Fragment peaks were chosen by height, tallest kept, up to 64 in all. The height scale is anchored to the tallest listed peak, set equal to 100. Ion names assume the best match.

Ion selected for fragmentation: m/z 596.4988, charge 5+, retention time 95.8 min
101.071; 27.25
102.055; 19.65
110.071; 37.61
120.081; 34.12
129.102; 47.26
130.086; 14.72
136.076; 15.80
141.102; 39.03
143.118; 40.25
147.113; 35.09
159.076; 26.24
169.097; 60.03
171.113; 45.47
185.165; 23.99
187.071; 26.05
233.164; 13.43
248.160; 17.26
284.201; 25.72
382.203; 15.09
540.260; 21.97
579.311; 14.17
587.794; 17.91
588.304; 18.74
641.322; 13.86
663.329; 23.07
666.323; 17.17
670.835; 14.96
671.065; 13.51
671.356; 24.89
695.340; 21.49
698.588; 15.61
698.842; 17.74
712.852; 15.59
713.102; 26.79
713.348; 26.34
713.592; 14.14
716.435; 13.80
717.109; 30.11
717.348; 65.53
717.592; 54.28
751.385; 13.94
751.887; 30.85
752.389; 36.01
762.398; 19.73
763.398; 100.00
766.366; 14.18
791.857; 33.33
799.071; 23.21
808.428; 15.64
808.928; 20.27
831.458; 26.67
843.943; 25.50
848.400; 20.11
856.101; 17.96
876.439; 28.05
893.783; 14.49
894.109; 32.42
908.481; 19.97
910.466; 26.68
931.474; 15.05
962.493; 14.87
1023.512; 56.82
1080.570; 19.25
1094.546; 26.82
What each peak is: 147.113 y1 +K; 716.435 y6; 831.458 y7 +D; 962.493 y8 +M; 791.857 y13²⁺; 848.400 y14²⁺ +I; 641.322 y16³⁺ +IL; 799.071 y20³⁺; 893.783 y23³⁺ +NGI; 171.113 b2 +LG; 129.102 y1-H2O; 130.086 y1-NH3; 143.118 a2; 101.071 imm Q; 102.055 imm E; 110.071 imm H; 894.109 y23³⁺ isotope
Proposed peptide: LGENGITEKDILIHDAHC(cam)MDNTLQLK
Assignment confidence: probable
Mods: carbamidomethylation on C18
Formula: C126H208N36O43S2
Monoisotopic mass: 2977.4637 Da
Precursor error: -2.1 ppm
Share of listed intensity explained: 27%
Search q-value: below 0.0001
Precursor neutral mass: 2977.458 Da
Order not fixed by the main ion series: L1-G2, N4-I6, T7-D10, H14-C18, N21-L25

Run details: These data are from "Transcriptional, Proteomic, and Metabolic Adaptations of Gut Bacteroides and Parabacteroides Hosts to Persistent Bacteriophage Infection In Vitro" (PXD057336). Digestion was done with trypsin. Instrument: Orbitrap Exploris 480 (fragmentation by HCD).